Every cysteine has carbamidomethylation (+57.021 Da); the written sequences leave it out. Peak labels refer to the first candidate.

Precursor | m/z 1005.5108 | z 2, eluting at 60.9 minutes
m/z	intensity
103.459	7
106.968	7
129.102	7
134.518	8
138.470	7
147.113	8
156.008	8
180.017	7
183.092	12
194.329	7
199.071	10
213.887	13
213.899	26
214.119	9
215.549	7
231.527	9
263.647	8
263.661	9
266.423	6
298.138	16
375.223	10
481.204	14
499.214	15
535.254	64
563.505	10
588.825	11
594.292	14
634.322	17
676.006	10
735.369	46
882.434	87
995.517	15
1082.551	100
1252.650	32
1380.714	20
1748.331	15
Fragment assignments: y1 at 147.11; y3 at 375.22; y4 at 535.25; y5 at 634.32; y6 at 735.37; y7 at 882.43; y8 at 995.52; y9 at 1082.55; y10 at 1252.65; y11 at 1380.71; y1-H2O at 129.10; b2-H2O at 199.07; b3-H2O at 298.14; b5-H2O at 499.21; internal VN at 214.12
Call: ESVNSIQK(+42.01)SIFTVCLDK
Probability correct: 99%
Theoretical neutral mass: 2009.0139 Da; Explained intensity: 68%; Bonds covered: 10 of 16; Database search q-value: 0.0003; From protein: Carnitine O-acetyltransferase (Crat, P47934); Location: 274-290; Protein's organism: Mus musculus; Precursor neutral mass: 2009.007 Da; Residues whose order the peaks leave open: E1-I6, L15-D16

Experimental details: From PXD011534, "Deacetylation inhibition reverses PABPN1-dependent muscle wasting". In terms of species, the sample is from Mus musculus. Sample conditions: genotype: PABPN1 knockdown (shRNA); extract: acetyl-lysine peptide enrichment. Digestion: trypsin. The data come from Q Exactive.